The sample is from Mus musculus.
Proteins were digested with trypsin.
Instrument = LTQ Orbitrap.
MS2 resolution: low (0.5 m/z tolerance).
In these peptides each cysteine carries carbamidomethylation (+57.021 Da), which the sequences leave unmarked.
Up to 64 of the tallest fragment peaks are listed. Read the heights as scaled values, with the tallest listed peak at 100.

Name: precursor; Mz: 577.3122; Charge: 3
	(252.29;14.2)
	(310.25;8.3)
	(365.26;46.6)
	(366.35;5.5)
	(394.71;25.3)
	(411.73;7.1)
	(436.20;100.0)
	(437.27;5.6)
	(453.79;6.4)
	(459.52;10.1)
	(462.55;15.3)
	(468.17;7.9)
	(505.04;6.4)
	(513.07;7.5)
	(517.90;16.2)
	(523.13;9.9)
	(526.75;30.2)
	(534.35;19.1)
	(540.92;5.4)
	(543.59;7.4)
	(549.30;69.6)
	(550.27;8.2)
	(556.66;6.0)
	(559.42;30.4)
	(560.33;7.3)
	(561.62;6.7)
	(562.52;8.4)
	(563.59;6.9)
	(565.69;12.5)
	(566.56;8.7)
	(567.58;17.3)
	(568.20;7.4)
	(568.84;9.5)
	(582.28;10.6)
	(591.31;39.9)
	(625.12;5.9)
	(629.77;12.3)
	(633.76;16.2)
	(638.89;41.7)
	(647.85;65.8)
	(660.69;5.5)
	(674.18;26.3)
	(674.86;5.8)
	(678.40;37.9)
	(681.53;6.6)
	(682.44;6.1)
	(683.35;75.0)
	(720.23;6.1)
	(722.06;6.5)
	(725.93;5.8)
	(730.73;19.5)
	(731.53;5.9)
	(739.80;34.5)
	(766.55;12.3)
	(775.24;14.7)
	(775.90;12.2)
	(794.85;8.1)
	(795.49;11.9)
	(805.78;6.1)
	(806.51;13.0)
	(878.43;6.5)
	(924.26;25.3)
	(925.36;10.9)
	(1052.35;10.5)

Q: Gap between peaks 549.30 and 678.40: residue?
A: The match is glutamate (E): gap 129.10, residue mass 129.04.

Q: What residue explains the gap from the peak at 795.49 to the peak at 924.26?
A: The observed gap, 128.77, agrees with the residue mass of glutamate (E), 129.04.

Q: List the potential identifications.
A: ATSHVGEIEQELALAR(+6) 99%

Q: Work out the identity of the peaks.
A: y2 at 252.29, y3 at 365.26, y4 at 436.20, y5 at 549.30, y6 at 678.40, y7 at 806.51, b8 at 795.49, b9 at 924.26, b9++ at 462.55, b10 at 1052.35, b10++ at 526.75, b11++ at 591.31, b12++ at 647.85, b13++ at 683.35, b14++ at 739.80, b15++ at 775.24, b9-H2O++ at 453.79, b10-H2O++ at 517.90, b11-H2O++ at 582.28, b12-H2O++ at 638.89, b15-H2O++ at 766.55, y3 isotope at 366.35, y4 isotope at 437.27, y5 isotope at 550.27, b9 isotope at 925.36

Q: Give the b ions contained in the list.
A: b8, b9, b10, b11, b12, b13, b14 and b15.

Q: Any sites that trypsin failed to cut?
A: Zero missed sites.

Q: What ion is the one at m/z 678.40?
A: The ion y6 gives the peak at m/z 678.40; it corresponds to the last 6 residues (ELALAR), charge 1+.